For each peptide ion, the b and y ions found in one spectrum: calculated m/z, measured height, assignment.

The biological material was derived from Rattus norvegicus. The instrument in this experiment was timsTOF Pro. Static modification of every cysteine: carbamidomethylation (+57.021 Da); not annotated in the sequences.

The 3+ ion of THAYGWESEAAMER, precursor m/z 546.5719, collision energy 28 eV
mz: 304.162, int: 0.32 (y2)
mz: 310.151, int: 0.59 (b3)
mz: 435.202, int: 0.43 (y3)
mz: 473.214, int: 0.31 (b4)
mz: 506.239, int: 1.00 (y4)
mz: 530.236, int: 0.09 (b5)
mz: 577.276, int: 0.62 (y5)
mz: 706.319, int: 0.34 (y6)
mz: 716.315, int: 0.36 (b6)
mz: 793.351, int: 0.79 (y7)
mz: 845.358, int: 0.42 (b7)
mz: 922.393, int: 0.06 (y8)
mz: 932.390, int: 0.47 (b8)
mz: 1061.432, int: 0.17 (b9)

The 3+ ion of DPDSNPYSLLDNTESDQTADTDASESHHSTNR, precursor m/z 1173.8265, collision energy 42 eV
mz: 529.189, int: 0.10 (b5)
mz: 614.300, int: 0.65 (y5)
mz: 626.242, int: 0.53 (b6)
mz: 751.359, int: 0.59 (y6)
mz: 789.305, int: 0.28 (b7)
mz: 979.907, int: 1.00 (y18^2+)
mz: 1125.503, int: 0.13 (y10)
mz: 1151.974, int: 0.23 (y21^2+)
mz: 1217.532, int: 0.40 (b11)
mz: 1266.029, int: 0.48 (y23^2+)
mz: 1322.571, int: 0.46 (y24^2+)

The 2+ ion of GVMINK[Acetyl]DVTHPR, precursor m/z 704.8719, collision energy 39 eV
mz: 272.172, int: 0.48 (y2)
mz: 288.138, int: 0.49 (b3)
mz: 409.231, int: 0.47 (y3)
mz: 510.278, int: 0.60 (y4)
mz: 515.265, int: 0.35 (b5)
mz: 609.347, int: 0.27 (y5)
mz: 685.370, int: 0.05 (b6)
mz: 724.374, int: 0.54 (y6)
mz: 800.397, int: 0.14 (b7)
mz: 894.479, int: 0.31 (y7)
mz: 899.466, int: 0.09 (b8)
mz: 1000.513, int: 0.12 (b9)
mz: 1008.522, int: 1.00 (y8)
mz: 1121.606, int: 0.39 (y9)
mz: 1137.572, int: 0.28 (b10)
mz: 1234.625, int: 0.30 (b11)
mz: 1252.647, int: 0.22 (y10)
mz: 1351.715, int: 0.11 (y11)

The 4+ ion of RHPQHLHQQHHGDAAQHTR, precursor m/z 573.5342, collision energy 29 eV
mz: 413.226, int: 0.39 (y3)
mz: 519.279, int: 0.27 (b4)
mz: 565.266, int: 0.96 (y10^2+)
mz: 581.802, int: 0.70 (b9^2+)
mz: 612.321, int: 0.57 (y5)
mz: 650.332, int: 1.00 (b10^2+)
mz: 656.338, int: 0.35 (b5)
mz: 761.854, int: 0.53 (y13^2+)
mz: 798.385, int: 0.75 (y7)
mz: 855.407, int: 0.44 (y8)
mz: 886.925, int: 0.54 (y15^2+)

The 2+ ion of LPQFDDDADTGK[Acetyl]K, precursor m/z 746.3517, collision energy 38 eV
mz: 374.240, int: 0.49 (y3)
mz: 475.287, int: 0.76 (y4)
mz: 486.271, int: 0.33 (b4)
mz: 590.314, int: 0.38 (y5)
mz: 601.298, int: 0.74 (b5)
mz: 661.352, int: 0.60 (y6)
mz: 716.325, int: 0.24 (b6)
mz: 776.378, int: 1.00 (y7)
mz: 831.352, int: 0.81 (b7)
mz: 891.405, int: 0.82 (y8)
mz: 1006.432, int: 0.45 (y9)
mz: 1017.416, int: 0.65 (b9)
mz: 1118.464, int: 0.23 (b10)
mz: 1153.501, int: 0.83 (y10)
mz: 1281.559, int: 0.52 (y11)
mz: 1345.591, int: 0.74 (b12)
mz: 1378.612, int: 0.64 (y12)

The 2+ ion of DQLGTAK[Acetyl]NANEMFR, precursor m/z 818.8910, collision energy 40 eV
mz: 244.093, int: 0.92 (b2)
mz: 322.187, int: 0.61 (y2)
mz: 357.177, int: 0.63 (b3)
mz: 414.198, int: 0.64 (b4)
mz: 453.228, int: 0.80 (y3)
mz: 515.246, int: 1.00 (b5)
mz: 582.270, int: 0.97 (y4)
mz: 586.283, int: 0.32 (b6)
mz: 696.313, int: 0.44 (y5)
mz: 756.389, int: 0.47 (b7)
mz: 767.350, int: 0.94 (y6)
mz: 870.432, int: 0.42 (b8)
mz: 881.393, int: 0.66 (y7)
mz: 941.469, int: 0.37 (b9)
mz: 1051.499, int: 0.29 (y8)
mz: 1055.512, int: 0.25 (b10)
mz: 1122.536, int: 0.69 (y9)
mz: 1184.554, int: 0.45 (b11)
mz: 1223.584, int: 0.38 (y10)
mz: 1280.605, int: 0.43 (y11)
mz: 1393.689, int: 0.53 (y12)

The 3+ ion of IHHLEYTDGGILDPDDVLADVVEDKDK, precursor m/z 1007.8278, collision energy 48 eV
mz: 251.150, int: 0.28 (b2)
mz: 367.190, int: 0.42 (y6^2+)
mz: 388.209, int: 0.48 (b3)
mz: 562.262, int: 0.63 (b10^2+)
mz: 618.804, int: 0.30 (b11^2+)
mz: 630.336, int: 0.29 (b5)
mz: 634.304, int: 0.71 (y5)
mz: 673.346, int: 0.51 (y12^2+)
mz: 675.346, int: 0.78 (b12^2+)
mz: 732.859, int: 0.36 (b13^2+)
mz: 733.373, int: 0.19 (y6)
mz: 779.386, int: 1.00 (y14^2+)
mz: 793.399, int: 0.65 (b6)
mz: 832.441, int: 0.78 (y7)
mz: 894.447, int: 0.65 (b7)
mz: 947.468, int: 0.08 (y8)
mz: 1007.005, int: 0.60 (y19^2+)
mz: 1009.474, int: 0.81 (b8)
mz: 1018.505, int: 0.44 (y9)
mz: 1095.521, int: 0.08 (b20^2+)
mz: 1123.517, int: 0.35 (b10)
mz: 1131.589, int: 0.26 (y10)
mz: 1145.055, int: 0.75 (b21^2+)
mz: 1194.589, int: 0.69 (b22^2+)
mz: 1236.601, int: 0.43 (b11)
mz: 1464.712, int: 0.38 (b13)

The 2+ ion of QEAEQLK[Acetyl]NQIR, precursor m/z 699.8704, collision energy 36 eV
mz: 258.108, int: 0.23 (b2)
mz: 288.203, int: 0.36 (y2)
mz: 329.146, int: 0.47 (b3)
mz: 416.262, int: 0.42 (y3)
mz: 458.188, int: 0.29 (b4)
mz: 530.305, int: 0.95 (y4)
mz: 586.247, int: 0.16 (b5)
mz: 699.331, int: 0.34 (b6)
mz: 700.410, int: 1.00 (y5)
mz: 813.494, int: 0.43 (y6)
mz: 869.436, int: 0.23 (b7)
mz: 941.553, int: 0.09 (y7)
mz: 983.479, int: 0.11 (b8)
mz: 1070.595, int: 0.25 (y8)
mz: 1141.632, int: 0.73 (y9)
mz: 1224.622, int: 0.11 (b10)
mz: 1270.675, int: 0.21 (y10)